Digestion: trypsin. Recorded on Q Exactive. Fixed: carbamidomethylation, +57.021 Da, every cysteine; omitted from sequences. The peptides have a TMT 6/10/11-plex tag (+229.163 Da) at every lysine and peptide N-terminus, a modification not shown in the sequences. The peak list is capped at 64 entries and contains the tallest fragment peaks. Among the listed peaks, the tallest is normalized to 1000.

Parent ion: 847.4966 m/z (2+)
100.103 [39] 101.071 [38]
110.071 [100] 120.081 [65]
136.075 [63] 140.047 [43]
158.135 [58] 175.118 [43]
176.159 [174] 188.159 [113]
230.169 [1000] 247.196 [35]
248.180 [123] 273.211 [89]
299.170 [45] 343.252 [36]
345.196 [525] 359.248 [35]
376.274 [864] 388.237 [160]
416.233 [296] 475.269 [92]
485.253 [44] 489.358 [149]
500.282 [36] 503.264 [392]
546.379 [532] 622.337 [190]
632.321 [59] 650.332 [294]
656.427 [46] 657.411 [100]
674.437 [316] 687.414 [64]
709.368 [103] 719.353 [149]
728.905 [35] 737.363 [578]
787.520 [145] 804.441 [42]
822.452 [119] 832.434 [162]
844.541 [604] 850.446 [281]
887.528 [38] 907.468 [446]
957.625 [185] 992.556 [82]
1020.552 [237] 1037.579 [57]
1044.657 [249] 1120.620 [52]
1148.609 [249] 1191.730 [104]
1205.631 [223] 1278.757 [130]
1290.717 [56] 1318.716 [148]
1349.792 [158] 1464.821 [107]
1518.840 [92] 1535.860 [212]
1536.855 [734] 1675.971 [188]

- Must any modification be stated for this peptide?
  Negative.

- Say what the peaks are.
  imm. Q 101.071
imm. F 120.081
cleaved tag 230.169
internal GLQ 299.170
b1 345.196
y1-NH3 359.248
y1 376.274
a2 388.237
b2 416.233
a3 475.269
b3-H2O 485.253
y2 489.358
b3 503.264
y3 546.379
a4 622.337
b4-H2O 632.321
b4 650.332
y4-H2O 656.427
y4-NH3 657.411
y4 674.437
a5 709.368
b5-H2O 719.353
b5 737.363
y5 787.520
a6 822.452
b6-H2O 832.434
y6 844.541
b6 850.446
b7 907.468
y7 957.625
a8 992.556
b8 1020.552
y8 1044.657
a9 1120.620
b9 1148.609
y9 1191.730
b10 1205.631
y10 1278.757
a11 1290.717
b11 1318.716
y11 1349.792

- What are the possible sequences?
  DASFSIGLQGIK (confidence 0.99)

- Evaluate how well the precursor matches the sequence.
  m/z (calc) = 847.4981; error = -1.8 ppm.

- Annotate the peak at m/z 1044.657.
  m/z 1044.657 represents y8, namely the last 8 residues (SIGLQGIK), charge 1+.

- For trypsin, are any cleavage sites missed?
  None present.